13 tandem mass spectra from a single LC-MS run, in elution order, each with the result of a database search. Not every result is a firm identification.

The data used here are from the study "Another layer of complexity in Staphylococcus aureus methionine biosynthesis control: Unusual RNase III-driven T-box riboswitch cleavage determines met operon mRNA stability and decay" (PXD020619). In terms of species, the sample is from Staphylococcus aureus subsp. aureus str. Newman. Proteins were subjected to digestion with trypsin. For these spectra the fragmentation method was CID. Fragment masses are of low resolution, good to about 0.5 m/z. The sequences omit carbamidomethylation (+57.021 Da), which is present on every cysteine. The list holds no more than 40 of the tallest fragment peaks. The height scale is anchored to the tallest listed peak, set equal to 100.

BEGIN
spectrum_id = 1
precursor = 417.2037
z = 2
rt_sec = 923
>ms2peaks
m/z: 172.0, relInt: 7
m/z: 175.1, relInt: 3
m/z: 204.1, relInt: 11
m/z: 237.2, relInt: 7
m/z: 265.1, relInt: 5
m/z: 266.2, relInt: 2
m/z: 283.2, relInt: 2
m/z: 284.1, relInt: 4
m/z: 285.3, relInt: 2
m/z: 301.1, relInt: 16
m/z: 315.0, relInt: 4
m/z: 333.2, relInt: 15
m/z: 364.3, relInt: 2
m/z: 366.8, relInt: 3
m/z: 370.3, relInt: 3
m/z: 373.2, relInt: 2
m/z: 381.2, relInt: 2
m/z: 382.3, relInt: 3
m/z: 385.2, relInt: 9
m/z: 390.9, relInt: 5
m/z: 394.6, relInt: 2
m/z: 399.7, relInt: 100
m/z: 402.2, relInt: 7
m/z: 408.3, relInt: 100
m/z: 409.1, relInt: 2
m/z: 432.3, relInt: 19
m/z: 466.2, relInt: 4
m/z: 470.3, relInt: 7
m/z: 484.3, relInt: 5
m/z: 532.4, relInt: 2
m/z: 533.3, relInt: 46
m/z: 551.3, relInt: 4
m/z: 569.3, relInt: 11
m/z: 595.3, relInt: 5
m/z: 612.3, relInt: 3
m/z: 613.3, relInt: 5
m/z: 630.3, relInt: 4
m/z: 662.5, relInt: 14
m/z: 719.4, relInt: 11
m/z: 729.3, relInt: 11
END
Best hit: NGETVEGK
How sure: very high, 99%
Not ruled out: n/a
Fragment assignments: {"408.3": "p-H2O 2+", "533.3": "y(5)", "432.3": "y(4)", "301.1": "b(3)", "333.2": "y(3)", "662.5": "y(6)", "719.4": "y(7)", "204.1": "y(2)", "385.2": "b(4)-NH3", "402.2": "b(4)", "172.0": "b(2)", "484.3": "b(5)-NH3", "613.3": "b(6)-NH3", "284.1": "b(3)-NH3", "630.3": "b(6)", "612.3": "b(6)-H2O", "283.2": "b(3)-H2O"}

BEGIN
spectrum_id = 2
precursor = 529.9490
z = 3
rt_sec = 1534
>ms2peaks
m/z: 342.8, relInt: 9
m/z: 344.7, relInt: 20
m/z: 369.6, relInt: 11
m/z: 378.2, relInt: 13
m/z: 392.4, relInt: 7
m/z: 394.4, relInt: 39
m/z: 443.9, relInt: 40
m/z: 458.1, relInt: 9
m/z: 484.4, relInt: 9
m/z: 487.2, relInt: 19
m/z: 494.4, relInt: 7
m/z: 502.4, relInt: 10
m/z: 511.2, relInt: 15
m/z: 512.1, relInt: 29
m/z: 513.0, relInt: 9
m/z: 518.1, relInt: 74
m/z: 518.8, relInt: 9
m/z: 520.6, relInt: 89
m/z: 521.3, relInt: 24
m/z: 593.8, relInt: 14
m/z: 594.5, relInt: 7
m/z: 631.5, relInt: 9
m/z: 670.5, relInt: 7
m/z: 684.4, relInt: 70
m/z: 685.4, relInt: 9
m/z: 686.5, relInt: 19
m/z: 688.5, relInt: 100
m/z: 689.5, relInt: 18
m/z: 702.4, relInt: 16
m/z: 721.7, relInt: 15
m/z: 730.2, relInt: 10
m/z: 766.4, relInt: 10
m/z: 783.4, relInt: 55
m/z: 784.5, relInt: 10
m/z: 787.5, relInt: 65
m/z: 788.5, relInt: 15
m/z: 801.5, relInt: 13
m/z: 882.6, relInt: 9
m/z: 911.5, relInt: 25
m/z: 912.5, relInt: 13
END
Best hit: ESGKANDVVGEQVKK
How sure: very high, 99%
Not ruled out: n/a
Fragment assignments: {"688.5": "y(6)", "787.5": "y(7)", "443.9": "y(8) 2+", "394.4": "y(7) 2+", "686.5": "y(13) 2+", "487.2": "y(14) 3+", "689.5": "y(6) 13C", "702.4": "b(7)", "721.7": "b(14) 2+", "788.5": "y(7) 13C", "593.8": "y(11) 2+", "801.5": "b(8)", "730.2": "y(14) 2+", "502.4": "y(4)", "484.4": "y(4)-H2O", "631.5": "y(5)", "342.8": "b(7)-H2O 2+", "670.5": "y(6)-H2O", "392.4": "b(8)-H2O 2+"}

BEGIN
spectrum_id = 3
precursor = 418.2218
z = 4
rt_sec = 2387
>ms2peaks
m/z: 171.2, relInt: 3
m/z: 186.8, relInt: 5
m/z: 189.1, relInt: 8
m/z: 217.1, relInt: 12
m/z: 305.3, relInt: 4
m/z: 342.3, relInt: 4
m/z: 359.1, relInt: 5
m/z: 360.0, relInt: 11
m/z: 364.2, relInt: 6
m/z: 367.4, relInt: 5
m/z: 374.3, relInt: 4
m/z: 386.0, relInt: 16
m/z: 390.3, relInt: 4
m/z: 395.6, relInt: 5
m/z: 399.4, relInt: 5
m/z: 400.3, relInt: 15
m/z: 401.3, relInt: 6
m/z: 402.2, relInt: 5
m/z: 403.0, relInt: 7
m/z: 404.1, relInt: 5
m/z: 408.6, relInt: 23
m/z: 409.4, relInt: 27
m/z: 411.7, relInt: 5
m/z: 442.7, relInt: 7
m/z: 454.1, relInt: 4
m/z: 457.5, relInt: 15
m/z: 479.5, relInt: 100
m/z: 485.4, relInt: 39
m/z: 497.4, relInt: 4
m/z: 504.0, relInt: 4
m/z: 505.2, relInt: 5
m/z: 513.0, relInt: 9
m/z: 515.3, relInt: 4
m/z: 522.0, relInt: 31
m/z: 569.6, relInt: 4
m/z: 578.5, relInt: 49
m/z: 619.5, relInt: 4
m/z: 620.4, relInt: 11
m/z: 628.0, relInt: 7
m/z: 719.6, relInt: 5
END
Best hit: SEQAVIEGHPLHPGAK
How sure: high, 90%
Not ruled out: n/a
Fragment assignments: {"578.5": "y(11) 2+", "485.4": "y(14) 3+", "522.0": "y(10) 2+", "386.0": "y(11) 3+", "457.5": "y(9) 2+", "217.1": "b(2)", "513.0": "y(10)-H2O 2+", "189.1": "a(2)", "515.3": "b(5)"}

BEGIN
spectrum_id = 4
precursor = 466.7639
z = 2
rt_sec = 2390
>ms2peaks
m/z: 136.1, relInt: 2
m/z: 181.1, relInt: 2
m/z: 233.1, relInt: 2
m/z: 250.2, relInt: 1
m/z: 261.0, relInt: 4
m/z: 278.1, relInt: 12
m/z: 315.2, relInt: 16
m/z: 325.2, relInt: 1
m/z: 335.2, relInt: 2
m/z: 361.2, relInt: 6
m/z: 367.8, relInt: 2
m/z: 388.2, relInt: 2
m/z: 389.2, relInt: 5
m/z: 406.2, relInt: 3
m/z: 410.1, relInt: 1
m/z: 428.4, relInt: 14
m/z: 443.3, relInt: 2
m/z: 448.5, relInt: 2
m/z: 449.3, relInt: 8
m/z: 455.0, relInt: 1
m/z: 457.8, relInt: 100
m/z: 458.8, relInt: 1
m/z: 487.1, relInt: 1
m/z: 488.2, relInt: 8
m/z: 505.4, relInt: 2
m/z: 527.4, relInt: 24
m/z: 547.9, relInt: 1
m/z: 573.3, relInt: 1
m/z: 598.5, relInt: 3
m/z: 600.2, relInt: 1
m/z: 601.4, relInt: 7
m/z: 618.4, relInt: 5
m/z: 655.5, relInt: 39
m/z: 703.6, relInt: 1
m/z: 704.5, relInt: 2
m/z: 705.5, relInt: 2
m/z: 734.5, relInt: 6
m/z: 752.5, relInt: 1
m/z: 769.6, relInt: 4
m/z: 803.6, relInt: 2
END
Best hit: YNGAVIPAK
How sure: very high, 99%
Not ruled out: n/a
Fragment assignments: {"457.8": "p-H2O 2+", "655.5": "y(7)", "527.4": "y(5)", "315.2": "y(3)", "428.4": "y(4)", "278.1": "b(2)", "488.2": "b(5)-NH3", "601.4": "b(6)-NH3", "618.4": "b(6)", "389.2": "b(4)-NH3", "769.6": "y(8)", "261.0": "b(2)-NH3", "406.2": "b(4)", "598.5": "y(6)", "335.2": "b(3)", "505.4": "b(5)"}

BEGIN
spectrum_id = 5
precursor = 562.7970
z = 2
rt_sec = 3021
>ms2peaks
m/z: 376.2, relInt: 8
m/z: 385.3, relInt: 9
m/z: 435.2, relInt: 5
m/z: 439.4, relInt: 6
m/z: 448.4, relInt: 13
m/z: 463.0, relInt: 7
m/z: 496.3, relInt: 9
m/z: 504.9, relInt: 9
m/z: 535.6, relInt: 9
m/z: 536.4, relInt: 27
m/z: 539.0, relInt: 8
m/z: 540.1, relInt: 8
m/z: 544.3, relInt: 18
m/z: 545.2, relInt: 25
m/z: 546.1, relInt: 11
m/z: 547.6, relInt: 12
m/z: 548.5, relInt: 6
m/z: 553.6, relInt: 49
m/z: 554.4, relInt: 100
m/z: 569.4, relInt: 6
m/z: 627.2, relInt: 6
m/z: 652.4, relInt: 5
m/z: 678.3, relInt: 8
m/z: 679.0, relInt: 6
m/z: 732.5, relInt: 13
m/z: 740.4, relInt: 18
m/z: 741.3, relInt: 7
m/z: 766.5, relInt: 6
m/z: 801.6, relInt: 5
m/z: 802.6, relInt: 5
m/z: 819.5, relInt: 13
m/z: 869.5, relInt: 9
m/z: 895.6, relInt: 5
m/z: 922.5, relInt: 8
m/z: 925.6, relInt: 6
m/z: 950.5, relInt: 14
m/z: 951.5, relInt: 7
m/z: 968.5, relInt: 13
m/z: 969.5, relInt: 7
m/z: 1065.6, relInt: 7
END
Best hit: RVEIAYSMR
How sure: very high, 99%
Not ruled out: n/a
Fragment assignments: {"553.6": "p-H2O 2+", "740.4": "y(6)", "950.5": "b(8)", "732.5": "b(6)", "819.5": "b(7)", "968.5": "y(8)", "385.3": "b(3)", "869.5": "y(7)", "922.5": "a(8)", "376.2": "y(3)-NH3", "969.5": "y(8) 13C", "741.3": "y(6) 13C", "627.2": "y(5)", "569.4": "b(5)", "802.6": "b(7)-NH3", "801.6": "b(7)-H2O", "435.2": "y(7) 2+"}

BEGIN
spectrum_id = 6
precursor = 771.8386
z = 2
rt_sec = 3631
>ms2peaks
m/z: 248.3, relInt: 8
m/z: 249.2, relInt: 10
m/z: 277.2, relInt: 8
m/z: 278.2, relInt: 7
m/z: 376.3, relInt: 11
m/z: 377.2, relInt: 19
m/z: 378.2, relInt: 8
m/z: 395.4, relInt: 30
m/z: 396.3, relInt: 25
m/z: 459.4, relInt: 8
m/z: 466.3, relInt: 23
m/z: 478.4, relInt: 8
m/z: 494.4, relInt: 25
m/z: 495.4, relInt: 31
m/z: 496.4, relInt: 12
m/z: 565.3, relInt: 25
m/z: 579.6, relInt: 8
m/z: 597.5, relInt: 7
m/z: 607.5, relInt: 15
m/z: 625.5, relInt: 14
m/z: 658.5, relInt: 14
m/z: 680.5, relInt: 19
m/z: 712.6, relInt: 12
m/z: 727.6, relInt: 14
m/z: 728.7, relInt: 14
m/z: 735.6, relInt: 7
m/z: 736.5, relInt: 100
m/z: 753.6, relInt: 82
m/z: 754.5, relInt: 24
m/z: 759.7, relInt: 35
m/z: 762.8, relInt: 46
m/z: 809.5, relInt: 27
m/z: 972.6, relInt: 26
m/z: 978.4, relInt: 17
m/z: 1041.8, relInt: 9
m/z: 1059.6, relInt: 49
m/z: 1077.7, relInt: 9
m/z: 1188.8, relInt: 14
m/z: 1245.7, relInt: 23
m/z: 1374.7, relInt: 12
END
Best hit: APEGESYEDVYQR
How sure: very high, 99%
Not ruled out: n/a
Fragment assignments: {"736.5": "y(12) 2+", "1059.6": "y(8)", "762.8": "p-H2O 2+", "809.5": "y(6)", "972.6": "y(7)", "565.3": "y(4)", "466.3": "y(3) or b(5)-H2O", "1245.7": "y(10)", "680.5": "y(5)", "978.4": "b(9)", "1188.8": "y(9)", "727.6": "y(12)-H2O 2+", "1374.7": "y(11)", "1077.7": "b(10)"}

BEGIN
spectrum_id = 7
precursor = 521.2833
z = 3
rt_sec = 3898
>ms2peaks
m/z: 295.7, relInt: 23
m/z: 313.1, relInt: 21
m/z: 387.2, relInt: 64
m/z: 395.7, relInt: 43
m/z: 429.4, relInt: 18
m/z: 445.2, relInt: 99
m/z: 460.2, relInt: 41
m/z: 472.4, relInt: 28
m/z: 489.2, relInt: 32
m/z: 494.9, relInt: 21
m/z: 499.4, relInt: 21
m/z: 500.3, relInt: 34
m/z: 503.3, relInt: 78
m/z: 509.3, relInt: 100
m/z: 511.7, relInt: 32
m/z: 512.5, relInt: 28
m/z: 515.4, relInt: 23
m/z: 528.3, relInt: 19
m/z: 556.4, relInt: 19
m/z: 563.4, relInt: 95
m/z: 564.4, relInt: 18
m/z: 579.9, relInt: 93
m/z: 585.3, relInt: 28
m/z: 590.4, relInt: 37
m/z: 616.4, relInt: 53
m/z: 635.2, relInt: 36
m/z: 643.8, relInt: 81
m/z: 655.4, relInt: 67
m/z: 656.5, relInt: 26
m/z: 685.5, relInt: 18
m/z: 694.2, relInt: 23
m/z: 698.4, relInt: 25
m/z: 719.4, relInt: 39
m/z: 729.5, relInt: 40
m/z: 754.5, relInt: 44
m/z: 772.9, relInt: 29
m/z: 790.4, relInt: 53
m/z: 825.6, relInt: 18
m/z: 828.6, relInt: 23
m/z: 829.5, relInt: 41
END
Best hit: QFQIGVVAETGKER
How sure: very high, 99%
Not ruled out: n/a
Fragment assignments: {"445.2": "y(8) 2+", "579.9": "y(11) 2+", "643.8": "y(12) 2+", "655.4": "b(6)-H2O", "790.4": "y(7)", "395.7": "y(7) 2+", "719.4": "y(6)", "590.4": "y(5)", "489.2": "y(4)", "656.5": "b(6)-H2O 13C", "295.7": "y(5) 2+", "515.4": "p-H2O 3+", "494.9": "y(9) 2+", "499.4": "b(4)-H2O", "556.4": "b(5)-H2O", "528.3": "b(10)-H2O 2+", "685.5": "b(13)-H2O 2+"}

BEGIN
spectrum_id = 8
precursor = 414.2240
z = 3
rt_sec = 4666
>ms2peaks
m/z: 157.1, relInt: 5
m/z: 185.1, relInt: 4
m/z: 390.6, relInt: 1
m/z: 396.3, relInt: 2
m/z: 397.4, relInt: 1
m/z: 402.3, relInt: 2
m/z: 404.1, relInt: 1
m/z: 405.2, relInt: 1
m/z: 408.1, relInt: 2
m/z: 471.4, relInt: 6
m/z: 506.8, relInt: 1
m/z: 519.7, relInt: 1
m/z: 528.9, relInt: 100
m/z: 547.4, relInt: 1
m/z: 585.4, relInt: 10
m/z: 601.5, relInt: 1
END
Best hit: ALDYLENFKK
How sure: high, 90%
Not ruled out: n/a
Fragment assignments: {"528.9": "y(8) 2+", "585.4": "y(9) 2+", "471.4": "y(7) 2+", "157.1": "a(2)", "185.1": "b(2)"}

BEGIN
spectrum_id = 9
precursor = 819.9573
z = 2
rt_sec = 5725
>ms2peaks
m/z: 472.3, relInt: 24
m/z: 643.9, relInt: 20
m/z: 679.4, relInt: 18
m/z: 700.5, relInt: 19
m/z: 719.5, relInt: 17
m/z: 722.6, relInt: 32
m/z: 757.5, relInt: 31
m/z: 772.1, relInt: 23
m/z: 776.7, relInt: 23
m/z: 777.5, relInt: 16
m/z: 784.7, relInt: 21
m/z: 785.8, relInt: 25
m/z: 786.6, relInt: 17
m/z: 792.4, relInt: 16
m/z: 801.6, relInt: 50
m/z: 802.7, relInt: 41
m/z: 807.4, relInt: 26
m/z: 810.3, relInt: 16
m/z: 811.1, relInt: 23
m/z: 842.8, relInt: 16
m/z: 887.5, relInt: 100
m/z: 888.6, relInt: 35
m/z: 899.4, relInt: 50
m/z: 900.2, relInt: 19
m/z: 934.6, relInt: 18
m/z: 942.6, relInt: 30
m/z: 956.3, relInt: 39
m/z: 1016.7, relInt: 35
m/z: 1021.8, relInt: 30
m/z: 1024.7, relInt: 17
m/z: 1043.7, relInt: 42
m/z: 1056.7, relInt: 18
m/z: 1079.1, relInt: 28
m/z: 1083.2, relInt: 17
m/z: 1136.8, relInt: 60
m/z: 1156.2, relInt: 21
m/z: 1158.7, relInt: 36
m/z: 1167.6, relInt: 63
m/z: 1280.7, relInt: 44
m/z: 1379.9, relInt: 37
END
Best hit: [-17.0265]-QQIQDTLNKDIVIK
How sure: very high, 99%
Not ruled out: n/a
Fragment assignments: {"1167.6": "b(10)", "1280.7": "b(11)", "1043.7": "y(9)", "1158.7": "y(10)", "942.6": "y(8)", "472.3": "y(4)", "811.1": "p-H2O 2+", "643.9": "y(11) 2+", "700.5": "y(12) 2+", "679.4": "b(6)-H2O", "792.4": "b(7)-H2O"}

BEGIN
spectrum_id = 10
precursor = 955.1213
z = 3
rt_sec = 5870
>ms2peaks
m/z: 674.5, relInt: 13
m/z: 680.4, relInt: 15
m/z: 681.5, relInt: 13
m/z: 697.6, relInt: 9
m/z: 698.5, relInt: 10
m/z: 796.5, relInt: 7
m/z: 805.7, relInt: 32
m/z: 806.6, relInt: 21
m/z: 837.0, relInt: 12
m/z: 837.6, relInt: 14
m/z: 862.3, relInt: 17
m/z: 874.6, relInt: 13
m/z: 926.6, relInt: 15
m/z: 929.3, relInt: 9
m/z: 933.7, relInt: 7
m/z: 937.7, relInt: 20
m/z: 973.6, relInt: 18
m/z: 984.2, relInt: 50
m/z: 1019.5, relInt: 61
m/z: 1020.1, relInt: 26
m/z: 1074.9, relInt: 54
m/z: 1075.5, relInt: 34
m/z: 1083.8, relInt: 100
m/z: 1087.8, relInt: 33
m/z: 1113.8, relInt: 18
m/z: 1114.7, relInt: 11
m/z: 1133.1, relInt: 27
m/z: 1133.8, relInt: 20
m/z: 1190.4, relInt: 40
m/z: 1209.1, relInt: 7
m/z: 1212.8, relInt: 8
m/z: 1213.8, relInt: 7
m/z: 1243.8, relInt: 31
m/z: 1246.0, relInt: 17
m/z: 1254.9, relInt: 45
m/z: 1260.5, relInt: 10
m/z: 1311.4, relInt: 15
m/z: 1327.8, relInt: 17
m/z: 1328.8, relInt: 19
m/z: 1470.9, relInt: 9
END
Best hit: EIIENVQADELPTEESDDLKEYQR
How sure: high, 90%
Not ruled out: n/a
Fragment assignments: {"1083.8": "y(18) 2+", "1019.5": "y(17) 2+", "984.2": "y(16) 2+", "1254.9": "y(21) 2+", "1190.4": "y(20) 2+", "805.7": "y(13) 2+", "1133.1": "y(19) 2+", "862.3": "y(14) 2+", "926.6": "y(15) 2+", "1311.4": "y(22) 2+", "680.4": "b(6)-H2O or y(17) 3+", "874.6": "y(22) 3+", "837.0": "y(21) 3+", "698.5": "b(6)", "933.7": "y(7)-H2O", "796.5": "y(13)-H2O 2+"}

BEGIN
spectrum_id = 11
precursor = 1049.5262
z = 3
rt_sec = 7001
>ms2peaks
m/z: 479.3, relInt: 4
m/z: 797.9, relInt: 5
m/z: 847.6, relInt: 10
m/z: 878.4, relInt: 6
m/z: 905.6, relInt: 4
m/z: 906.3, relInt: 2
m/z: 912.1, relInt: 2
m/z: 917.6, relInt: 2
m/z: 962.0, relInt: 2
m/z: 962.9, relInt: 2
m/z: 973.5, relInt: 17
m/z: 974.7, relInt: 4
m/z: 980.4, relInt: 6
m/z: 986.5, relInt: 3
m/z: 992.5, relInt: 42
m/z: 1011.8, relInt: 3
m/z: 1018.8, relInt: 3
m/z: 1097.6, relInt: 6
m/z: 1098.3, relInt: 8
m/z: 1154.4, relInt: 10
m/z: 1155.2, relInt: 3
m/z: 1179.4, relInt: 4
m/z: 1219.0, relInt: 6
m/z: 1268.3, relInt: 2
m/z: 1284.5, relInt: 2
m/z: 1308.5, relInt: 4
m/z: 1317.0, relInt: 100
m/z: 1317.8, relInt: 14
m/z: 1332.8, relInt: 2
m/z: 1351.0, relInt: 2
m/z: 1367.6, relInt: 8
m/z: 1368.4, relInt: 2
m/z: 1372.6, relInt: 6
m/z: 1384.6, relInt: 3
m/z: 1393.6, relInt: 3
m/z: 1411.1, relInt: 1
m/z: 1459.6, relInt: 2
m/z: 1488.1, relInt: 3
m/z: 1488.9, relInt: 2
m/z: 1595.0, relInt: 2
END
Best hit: TAGPSTPVEITGINDVPQAGDRFVVFSDEK
How sure: high, 90%
Not ruled out: n/a
Fragment assignments: {"1317.0": "y(24) 2+", "992.5": "y(28) 3+", "973.5": "y(27) 3+", "1154.4": "y(21) 2+", "847.6": "y(15) 2+", "1367.6": "y(25) 2+", "878.4": "y(24) 3+", "1219.0": "y(22) 2+", "1097.6": "y(20) 2+", "797.9": "y(14) 2+", "1488.1": "y(28) 2+", "1018.8": "y(18) 2+", "1268.3": "y(23) 2+", "1459.6": "y(27) 2+", "962.0": "y(17) 2+"}

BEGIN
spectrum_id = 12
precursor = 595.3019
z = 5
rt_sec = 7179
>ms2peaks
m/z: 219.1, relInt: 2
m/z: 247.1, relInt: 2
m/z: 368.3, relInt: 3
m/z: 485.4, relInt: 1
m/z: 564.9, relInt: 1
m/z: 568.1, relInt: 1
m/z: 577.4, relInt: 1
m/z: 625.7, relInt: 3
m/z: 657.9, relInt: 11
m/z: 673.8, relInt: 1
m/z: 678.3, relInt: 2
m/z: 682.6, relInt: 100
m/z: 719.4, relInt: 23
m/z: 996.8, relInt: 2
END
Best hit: VFVEDDRLTLVSLNKDYDDLHFYR
How sure: low, 60%
Not ruled out: n/a
Fragment assignments: {"368.3": "y(5) 2+"}

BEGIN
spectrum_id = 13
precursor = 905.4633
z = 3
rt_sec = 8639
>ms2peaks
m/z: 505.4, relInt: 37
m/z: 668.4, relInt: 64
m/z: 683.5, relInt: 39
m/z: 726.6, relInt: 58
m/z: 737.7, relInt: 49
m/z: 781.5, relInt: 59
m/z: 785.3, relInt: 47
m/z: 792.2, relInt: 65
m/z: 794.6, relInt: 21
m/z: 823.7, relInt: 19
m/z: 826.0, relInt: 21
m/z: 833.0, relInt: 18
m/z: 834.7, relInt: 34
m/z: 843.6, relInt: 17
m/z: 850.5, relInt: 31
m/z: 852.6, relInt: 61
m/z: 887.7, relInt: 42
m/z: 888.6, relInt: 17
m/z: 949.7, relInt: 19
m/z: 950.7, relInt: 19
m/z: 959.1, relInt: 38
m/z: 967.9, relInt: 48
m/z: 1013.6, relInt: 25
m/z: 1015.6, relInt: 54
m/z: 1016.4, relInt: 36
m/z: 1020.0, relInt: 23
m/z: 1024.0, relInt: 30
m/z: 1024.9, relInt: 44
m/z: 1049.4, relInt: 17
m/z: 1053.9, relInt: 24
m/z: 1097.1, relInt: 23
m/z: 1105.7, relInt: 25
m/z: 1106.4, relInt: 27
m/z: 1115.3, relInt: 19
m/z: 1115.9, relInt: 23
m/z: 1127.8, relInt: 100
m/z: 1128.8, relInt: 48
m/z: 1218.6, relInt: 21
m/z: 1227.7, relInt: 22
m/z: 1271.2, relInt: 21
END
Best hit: IDTPFKDNSLDNLIIYALYDQSR
How sure: high, 90%
Not ruled out: n/a
Fragment assignments: {"668.4": "y(5)", "852.6": "y(7)", "781.5": "y(6)", "1015.6": "y(8)", "737.7": "b(13) 2+", "967.9": "b(17) 2+", "505.4": "y(4)", "1016.4": "y(8) 13C", "850.5": "b(15) 2+", "1024.0": "b(18) 2+", "1105.7": "b(19) 2+", "949.7": "y(16) 2+"}